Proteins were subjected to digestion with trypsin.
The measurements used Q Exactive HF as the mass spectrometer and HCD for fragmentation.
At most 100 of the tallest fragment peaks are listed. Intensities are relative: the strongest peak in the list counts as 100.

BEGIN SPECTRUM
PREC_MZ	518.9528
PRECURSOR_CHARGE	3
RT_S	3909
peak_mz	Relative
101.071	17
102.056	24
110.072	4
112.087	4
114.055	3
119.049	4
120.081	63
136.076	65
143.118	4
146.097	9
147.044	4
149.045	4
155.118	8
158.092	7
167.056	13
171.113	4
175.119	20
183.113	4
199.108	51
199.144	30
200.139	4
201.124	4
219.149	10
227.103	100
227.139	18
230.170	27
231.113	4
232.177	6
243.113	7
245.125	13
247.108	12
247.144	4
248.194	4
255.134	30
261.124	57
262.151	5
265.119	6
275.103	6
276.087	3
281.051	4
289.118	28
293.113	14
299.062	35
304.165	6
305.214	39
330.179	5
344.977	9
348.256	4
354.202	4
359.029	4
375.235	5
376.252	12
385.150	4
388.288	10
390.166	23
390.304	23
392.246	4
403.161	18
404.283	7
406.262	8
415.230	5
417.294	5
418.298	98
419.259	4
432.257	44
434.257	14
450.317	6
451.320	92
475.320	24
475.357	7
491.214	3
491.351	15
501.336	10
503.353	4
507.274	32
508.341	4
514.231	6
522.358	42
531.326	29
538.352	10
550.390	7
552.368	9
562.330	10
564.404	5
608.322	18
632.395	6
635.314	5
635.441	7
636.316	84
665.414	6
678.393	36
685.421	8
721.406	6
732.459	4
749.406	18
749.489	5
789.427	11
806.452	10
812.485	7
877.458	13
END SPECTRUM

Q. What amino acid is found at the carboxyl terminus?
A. Arginine, symbol R.

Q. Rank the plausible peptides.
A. [+304.2071]-SDELQFVGISR, probability 0.99

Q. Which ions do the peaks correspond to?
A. 101.071 imm(Q) | 102.056 imm(E) | 112.087 imm(R-NH3) | 120.081 imm(F) | 158.092 y1-NH3 | 175.119 y1 | 245.125 y2-NH3 | 262.151 y2 | 304.165 int. FVG | 305.214 tag ion | 375.235 y3 | 392.246 b1 | 415.230 y4-NH3 | 432.257 y4 | 507.274 b2 | 531.326 y5 | 608.322 a3 | 636.316 b3 | 678.393 y6 | 721.406 a4 | 749.406 b4 | 789.427 y7-NH3 | 806.452 y7 | 877.458 b5

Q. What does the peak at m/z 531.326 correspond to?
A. The peak at m/z 531.326 is the ion y5, which here means the last 5 residues (VGISR), charge 1+.

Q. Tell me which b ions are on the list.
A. b1, b2, b3, b4 and b5.

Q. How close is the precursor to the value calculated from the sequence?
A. Theoretical m/z = 518.9531, thus error = -0.5 ppm.